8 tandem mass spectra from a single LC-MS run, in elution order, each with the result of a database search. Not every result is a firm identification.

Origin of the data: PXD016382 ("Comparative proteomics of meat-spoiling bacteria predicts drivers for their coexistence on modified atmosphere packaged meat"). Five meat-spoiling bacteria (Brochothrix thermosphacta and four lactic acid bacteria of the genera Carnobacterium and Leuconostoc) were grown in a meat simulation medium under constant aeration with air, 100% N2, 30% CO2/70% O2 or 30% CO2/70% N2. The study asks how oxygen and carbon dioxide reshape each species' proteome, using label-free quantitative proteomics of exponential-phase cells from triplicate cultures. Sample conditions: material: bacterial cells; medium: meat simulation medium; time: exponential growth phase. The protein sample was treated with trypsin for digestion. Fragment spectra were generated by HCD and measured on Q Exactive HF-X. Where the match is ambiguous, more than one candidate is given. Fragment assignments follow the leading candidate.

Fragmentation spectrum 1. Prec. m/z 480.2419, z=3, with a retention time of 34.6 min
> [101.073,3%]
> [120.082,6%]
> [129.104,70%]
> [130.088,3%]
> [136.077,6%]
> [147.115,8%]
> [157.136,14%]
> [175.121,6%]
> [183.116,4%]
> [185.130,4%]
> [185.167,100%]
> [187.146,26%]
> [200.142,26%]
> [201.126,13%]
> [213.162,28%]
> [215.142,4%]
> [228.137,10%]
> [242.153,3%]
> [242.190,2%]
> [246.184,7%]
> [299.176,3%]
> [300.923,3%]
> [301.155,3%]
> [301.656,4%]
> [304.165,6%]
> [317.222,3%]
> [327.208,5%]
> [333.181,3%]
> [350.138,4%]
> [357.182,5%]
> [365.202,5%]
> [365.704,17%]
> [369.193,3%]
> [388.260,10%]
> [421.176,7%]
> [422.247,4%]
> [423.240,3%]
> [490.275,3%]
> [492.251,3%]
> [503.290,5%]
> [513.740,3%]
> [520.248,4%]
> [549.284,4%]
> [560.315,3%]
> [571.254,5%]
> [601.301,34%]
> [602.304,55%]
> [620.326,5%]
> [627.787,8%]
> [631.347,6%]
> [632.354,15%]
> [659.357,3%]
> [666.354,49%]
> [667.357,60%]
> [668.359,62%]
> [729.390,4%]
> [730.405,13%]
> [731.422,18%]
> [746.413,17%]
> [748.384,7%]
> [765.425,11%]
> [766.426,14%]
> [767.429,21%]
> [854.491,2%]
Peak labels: 175.12 y1; 304.17 y2; 659.36 y5; 513.74 y8++; 571.25 y9++; 185.13 b2; 157.14 a2; 101.07 imm(Q)
Plausible peptides:
- AILDN[Deamidated]DHQINER (65%)
Neutral mass: 1437.704 Da

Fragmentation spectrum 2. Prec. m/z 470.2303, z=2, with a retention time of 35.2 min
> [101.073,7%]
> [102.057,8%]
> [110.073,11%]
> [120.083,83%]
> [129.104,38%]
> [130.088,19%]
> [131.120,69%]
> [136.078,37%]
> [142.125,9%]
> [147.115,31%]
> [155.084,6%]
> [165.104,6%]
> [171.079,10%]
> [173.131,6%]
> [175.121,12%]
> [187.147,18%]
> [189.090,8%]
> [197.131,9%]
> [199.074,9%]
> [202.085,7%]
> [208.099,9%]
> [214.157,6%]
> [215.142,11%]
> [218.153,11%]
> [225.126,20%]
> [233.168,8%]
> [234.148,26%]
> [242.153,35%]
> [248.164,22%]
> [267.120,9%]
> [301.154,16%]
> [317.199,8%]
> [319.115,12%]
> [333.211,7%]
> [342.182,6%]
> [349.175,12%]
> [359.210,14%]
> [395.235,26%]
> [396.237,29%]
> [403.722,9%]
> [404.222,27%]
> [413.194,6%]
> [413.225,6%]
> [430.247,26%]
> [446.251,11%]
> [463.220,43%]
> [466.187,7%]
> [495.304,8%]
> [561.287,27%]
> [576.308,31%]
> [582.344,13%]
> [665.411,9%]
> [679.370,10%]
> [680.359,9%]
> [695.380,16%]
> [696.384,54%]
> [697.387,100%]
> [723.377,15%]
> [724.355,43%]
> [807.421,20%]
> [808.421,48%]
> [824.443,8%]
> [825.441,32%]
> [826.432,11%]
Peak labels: 147.12 y1; 234.15 y2; 349.18 y3; 463.22 y4; 576.31 y5; 723.38 y6; 129.10 y1-H2O; 130.09 y1-NH3; 199.07 b2-H2O; 102.06 a1; 189.09 a2; 120.08 imm(F)
Plausible peptides:
- ESFLNN[Deamidated]SK (90%)
- ESFLN[Deamidated]NSK (5%)
Mods: deamidation on N6; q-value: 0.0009; Neutral mass: 938.446 Da; Order taken from the database: E1-S2

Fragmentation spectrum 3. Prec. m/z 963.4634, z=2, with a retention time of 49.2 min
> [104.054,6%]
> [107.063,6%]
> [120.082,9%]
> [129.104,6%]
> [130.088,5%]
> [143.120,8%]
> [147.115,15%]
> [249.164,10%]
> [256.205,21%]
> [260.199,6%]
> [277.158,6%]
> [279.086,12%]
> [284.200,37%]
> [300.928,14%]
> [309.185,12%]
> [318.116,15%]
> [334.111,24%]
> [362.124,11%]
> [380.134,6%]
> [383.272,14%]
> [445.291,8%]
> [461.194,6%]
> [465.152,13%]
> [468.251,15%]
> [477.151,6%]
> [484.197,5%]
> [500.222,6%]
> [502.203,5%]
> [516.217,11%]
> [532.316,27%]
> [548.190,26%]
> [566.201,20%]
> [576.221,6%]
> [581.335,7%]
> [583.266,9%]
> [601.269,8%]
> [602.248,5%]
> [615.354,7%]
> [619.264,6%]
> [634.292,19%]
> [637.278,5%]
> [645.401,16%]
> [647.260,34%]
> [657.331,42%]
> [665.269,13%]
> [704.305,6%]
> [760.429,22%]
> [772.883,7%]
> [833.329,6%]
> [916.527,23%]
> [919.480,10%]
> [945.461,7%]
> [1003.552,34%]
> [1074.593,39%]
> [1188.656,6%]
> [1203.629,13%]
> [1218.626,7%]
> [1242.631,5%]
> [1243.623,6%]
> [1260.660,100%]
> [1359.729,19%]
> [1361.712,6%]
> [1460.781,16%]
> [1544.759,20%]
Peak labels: 147.12 y1; 260.20 y2; 532.32 y5; 645.40 y6; 760.43 y7; 916.53 y9; 1003.55 y10; 1074.59 y11; 1203.63 y12; 1260.66 y13; 1359.73 y14; 1460.78 y15; 318.12 b3; 465.15 b4; 566.20 b5; 665.27 b6; 129.10 y1-H2O; 130.09 y1-NH3; 1243.62 y13-NH3; 502.20 b5-CH4SO; 548.19 b5-H2O; 601.27 b6-CH4SO; 647.26 b6-H2O; 833.33 b8-H2O; 637.28 a6; 279.09 int MM[Oxidation]; 362.12 int MM[Oxidation]T-H2O; 380.13 int MM[Oxidation]T; 104.05 imm(M)
Plausible peptides:
- ADMM[Oxidation]TVGEASGVDISNAIK via the M+1 peak (55%)
- ADM[Oxidation]MTVGEASGVDISNAIK via the M+1 peak (45%)
Neutral mass: 1924.912 Da (M+1 peak)

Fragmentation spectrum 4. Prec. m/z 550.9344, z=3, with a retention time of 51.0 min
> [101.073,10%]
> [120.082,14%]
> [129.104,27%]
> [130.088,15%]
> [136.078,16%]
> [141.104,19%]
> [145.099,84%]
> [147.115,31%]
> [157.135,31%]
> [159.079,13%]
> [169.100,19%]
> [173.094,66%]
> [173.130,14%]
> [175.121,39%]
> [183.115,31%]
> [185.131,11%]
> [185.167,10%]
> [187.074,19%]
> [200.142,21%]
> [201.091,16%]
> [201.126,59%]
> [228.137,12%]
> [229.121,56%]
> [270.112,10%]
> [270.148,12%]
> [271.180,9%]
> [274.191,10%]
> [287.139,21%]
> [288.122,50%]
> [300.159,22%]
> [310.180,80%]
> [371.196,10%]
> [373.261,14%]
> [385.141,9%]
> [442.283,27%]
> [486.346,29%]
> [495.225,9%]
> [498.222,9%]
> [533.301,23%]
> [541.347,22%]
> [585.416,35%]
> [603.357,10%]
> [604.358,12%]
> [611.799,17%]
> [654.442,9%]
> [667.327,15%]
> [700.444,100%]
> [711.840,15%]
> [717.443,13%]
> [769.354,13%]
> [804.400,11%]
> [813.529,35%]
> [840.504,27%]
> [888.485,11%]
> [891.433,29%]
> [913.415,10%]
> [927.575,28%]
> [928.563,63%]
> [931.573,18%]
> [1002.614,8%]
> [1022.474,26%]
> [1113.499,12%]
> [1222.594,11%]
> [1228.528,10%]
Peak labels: 147.12 y1; 310.18 y2; 804.40 y6; 891.43 y7; 1022.47 y8; 1222.59 y10; 611.80 y10++; 711.84 y12++; 769.35 y13++; 229.12 b2; 300.16 b3; 1113.50 b10; 129.10 y1-H2O; 130.09 y1-NH3; 498.22 b5-H2O; 201.13 a2; 270.11 int AES-H2O; 288.12 int AES; 495.23 int HELD; 136.08 imm(Y)
Plausible peptides:
- LDAESLMSHELDYK (75%)
Neutral mass: 1649.781 Da

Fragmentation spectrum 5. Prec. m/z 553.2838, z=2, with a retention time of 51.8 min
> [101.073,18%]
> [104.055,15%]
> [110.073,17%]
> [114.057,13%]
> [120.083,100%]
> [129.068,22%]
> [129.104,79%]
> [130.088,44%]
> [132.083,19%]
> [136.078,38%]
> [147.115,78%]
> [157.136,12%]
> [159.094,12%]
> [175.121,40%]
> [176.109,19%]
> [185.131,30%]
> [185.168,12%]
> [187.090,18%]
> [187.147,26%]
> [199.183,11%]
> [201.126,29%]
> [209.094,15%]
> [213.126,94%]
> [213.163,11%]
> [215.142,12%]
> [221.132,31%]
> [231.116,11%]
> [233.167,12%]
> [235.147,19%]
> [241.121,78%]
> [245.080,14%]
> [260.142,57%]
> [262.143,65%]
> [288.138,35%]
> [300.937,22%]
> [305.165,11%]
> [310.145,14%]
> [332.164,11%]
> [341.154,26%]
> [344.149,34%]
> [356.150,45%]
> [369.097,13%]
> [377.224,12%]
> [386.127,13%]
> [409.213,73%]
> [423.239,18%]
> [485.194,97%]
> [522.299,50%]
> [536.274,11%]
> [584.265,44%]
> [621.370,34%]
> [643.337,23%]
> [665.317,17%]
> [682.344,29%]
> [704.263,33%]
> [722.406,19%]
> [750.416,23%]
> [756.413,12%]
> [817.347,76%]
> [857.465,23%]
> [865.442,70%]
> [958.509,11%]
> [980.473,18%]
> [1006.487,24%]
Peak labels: 147.12 y1; 262.14 y2; 409.21 y3; 522.30 y4; 621.37 y5; 750.42 y6; 865.44 y7; 980.47 y8; 241.12 b2; 356.15 b3; 485.19 b4; 584.27 b5; 129.10 y1-H2O; 130.09 y1-NH3; 213.13 a2; 185.17 int VL-CO; 213.16 int VL; 245.08 int DE; 344.15 int DEV; 120.08 imm(F)
Plausible peptides:
- [Delta:H(2)C(2)]-VDDEVLFDK (90%)
Mods: an acetaldehyde adduct on the N-terminus; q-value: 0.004; From protein: Co-chaperonin GroES (groES, A0AB35G1H9); Organism: Leuconostoc gelidum; Neutral mass: 1104.553 Da; Order taken from the database: none

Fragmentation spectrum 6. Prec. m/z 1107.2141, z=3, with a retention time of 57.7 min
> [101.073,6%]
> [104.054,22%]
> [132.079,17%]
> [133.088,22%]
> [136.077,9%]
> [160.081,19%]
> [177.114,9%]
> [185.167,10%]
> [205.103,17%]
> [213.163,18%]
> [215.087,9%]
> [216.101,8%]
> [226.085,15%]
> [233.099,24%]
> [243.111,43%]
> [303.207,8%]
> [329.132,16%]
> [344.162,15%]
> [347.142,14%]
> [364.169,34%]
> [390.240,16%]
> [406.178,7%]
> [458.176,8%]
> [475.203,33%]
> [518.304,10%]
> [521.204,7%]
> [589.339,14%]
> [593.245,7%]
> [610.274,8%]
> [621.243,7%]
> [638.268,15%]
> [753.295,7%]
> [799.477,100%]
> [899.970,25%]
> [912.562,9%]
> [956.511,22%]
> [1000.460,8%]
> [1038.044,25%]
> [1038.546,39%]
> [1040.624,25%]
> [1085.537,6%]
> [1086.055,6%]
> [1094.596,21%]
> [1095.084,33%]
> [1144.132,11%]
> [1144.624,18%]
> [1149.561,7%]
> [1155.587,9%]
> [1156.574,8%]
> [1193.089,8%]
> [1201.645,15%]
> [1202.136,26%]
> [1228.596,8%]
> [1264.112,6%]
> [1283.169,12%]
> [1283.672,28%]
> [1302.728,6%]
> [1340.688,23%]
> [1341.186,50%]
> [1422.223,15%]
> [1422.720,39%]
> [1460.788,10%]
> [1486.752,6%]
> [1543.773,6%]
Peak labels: 303.21 y3; 390.24 y4; 518.30 y5; 589.34 y6; 799.48 y8; 912.56 y9; 1040.62 y11; 1302.73 y13; 1460.79 y15; 899.97 y19++; 956.51 y20++; 1038.04 y21++; 1094.60 y22++; 1144.13 y23++; 1201.65 y24++; 1283.17 y25++; 1340.69 y26++; 1422.22 y27++; 233.10 b2; 347.14 b3; 475.20 b4; 638.27 b5; 753.30 b6; 215.09 b2-H2O; 329.13 b3-H2O; 458.18 b4-NH3; 621.24 b5-NH3; 205.10 a2; 610.27 a5; 185.17 int VL-CO; 213.16 int VL; 216.10 int TN; 243.11 int NQ; 344.16 int TNQ; 406.18 int NQY; 521.20 int NQYD; 101.07 imm(Q); 104.05 imm(M); 136.08 imm(Y); 1038.55 y21++ 13C; 1144.62 y23++ 13C; 1202.14 y24++ 13C; 1283.67 y25++ 13C; 1341.19 y26++ 13C; 1422.72 y27++ 13C
Plausible peptides:
- MTNQYDYDVLYLGSGHGTFDGAIPLAQSGVK via the M+2 peak (99%)
Mods: none; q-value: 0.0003; Neutral mass: 3318.620 Da (M+2 peak); Order taken from the database: M1-T2, G13-H16, G17-T18, F19-D20, G21-A22, P24-L25, G29-K31

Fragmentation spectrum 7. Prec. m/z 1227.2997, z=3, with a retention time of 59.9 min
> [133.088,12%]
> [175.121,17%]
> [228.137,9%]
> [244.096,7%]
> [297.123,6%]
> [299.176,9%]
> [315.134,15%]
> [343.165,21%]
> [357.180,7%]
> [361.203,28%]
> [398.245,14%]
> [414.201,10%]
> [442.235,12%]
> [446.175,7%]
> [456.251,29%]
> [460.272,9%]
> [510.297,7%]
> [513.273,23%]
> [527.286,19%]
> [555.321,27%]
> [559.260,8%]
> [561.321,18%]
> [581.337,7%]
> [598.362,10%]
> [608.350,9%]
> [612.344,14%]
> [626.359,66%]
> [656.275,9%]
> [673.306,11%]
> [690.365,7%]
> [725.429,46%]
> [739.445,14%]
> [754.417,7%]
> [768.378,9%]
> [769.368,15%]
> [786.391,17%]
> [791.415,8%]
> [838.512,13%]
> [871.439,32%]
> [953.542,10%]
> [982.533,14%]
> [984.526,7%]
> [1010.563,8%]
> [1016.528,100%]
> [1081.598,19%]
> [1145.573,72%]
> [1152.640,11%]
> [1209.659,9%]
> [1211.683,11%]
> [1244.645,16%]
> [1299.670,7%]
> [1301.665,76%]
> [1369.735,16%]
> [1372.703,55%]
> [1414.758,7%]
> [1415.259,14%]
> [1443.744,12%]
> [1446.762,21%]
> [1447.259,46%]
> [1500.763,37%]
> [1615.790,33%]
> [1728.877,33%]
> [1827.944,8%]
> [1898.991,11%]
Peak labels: 175.12 y1; 871.44 y8; 984.53 y9; 1211.68 y11; 1447.26 y27++; 315.13 b3; 446.18 b4; 559.26 b5; 673.31 b6; 786.39 b7; 1299.67 b12; 754.42 y14-NH3++; 1415.26 y27-CH4SO++; 297.12 b3-H2O; 656.28 b6-NH3; 768.38 b7-H2O; 769.37 b7-NH3
Plausible peptides:
- EANMLNIPVVAM[Oxidation]IDTN[Deamidated]ANPEVVDVKIPANDDAIR via the M+1 peak (50%)
- EANMLNIPVVAM[Oxidation]IDTNAN[Deamidated]PEVVDVKIPANDDAIR via the M+1 peak (30%)
- EANMLNIPVVAM[Oxidation]IDTNANPEVVDVKIPANDDAIR via the M+2 peak (10%)
Neutral mass: 3678.877 Da (M+1 peak)

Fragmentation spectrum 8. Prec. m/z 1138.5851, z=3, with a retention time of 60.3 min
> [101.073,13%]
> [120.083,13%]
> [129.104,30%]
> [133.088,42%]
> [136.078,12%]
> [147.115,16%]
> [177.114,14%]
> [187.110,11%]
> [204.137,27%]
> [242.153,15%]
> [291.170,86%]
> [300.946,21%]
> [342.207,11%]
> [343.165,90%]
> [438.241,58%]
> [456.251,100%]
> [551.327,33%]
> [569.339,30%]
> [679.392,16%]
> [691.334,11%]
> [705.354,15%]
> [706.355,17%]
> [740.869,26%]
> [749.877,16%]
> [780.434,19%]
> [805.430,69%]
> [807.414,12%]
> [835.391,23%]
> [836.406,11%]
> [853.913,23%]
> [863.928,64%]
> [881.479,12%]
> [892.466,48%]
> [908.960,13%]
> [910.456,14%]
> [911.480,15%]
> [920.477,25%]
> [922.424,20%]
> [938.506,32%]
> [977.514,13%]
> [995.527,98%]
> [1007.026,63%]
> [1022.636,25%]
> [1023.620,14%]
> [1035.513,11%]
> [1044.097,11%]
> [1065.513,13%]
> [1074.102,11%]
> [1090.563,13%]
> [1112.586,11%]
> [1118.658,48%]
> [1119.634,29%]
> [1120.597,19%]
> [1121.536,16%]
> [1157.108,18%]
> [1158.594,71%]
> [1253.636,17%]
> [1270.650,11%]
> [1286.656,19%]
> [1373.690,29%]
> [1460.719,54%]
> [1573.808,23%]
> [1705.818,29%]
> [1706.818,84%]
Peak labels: 147.12 y1; 204.14 y2; 291.17 y3; 438.24 y4; 551.33 y5; 679.39 y6; 780.43 y7; 881.48 y8; 938.51 y9; 995.53 y10; 1158.59 y11; 1286.66 y12; 1373.69 y13; 1460.72 y14; 1573.81 y15; 706.36 b7; 805.43 b8; 892.47 b9; 1090.56 b11; 1253.64 b12; 749.88 b15++; 863.93 b17++; 920.48 b18++; 129.10 y1-H2O; 187.11 y2-NH3; 977.51 y10-H2O; 705.35 b14-H2O++; 740.87 b15-H2O++; 242.15 int QL; 342.21 int LDI; 101.07 imm(Q); 120.08 imm(F); 136.08 imm(Y)
Plausible peptides:
- KQGSGTFVSPTYSSALDIISSQYGGTTQLFSGK via the M+1 peak (99%)
Mods: none; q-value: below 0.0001; Neutral mass: 3412.733 Da (M+1 peak); Order taken from the database: K1-F7, P10-T11, S13-A15, L16-D17